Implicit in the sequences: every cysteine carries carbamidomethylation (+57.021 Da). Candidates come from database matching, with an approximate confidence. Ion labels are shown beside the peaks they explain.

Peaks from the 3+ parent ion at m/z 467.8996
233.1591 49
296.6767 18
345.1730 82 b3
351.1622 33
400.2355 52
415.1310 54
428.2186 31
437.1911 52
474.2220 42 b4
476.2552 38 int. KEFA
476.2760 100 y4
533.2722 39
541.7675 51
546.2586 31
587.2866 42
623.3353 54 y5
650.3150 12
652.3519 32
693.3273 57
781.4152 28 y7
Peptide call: SEKEFASFLESK
Posterior probability: 80%

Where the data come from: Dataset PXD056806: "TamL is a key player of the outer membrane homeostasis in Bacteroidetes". The sample under study is from Flavobacterium johnsoniae. Recorded for this sample: medium: CYE medium. Protease: trypsin. Acquired on timsTOF Pro.